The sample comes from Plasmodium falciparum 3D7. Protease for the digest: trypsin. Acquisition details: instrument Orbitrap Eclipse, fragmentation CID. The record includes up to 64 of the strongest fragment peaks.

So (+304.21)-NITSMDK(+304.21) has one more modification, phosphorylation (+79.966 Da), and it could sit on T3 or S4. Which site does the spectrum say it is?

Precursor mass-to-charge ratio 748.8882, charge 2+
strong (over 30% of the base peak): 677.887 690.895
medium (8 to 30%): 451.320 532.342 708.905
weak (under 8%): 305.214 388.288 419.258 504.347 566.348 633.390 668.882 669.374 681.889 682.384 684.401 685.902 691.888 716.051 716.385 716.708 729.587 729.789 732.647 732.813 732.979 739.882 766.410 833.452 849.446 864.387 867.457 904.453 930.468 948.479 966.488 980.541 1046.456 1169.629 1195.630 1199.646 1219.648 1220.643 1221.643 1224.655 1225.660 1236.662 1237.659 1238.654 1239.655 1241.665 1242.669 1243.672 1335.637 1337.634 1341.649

The modification is on S4: (+304.21)-NITS(+79.97)MDK(+304.21). S4 accounts for b3 at 633.390 and y4 at 864.387, which T3 cannot do.

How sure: 99%
Peak identities: 305.214 tag ion, 419.258 b1, 451.320 y1, 504.347 a2, 532.342 b2, 566.348 y2, 633.390 b3, 739.882 prec-H2O++, 766.410 y4-H3PO4, 833.452 b5-H3PO4, 864.387 y4, 867.457 y5-H3PO4, 948.479 b6-H3PO4, 980.541 y6-H3PO4, 1046.456 b6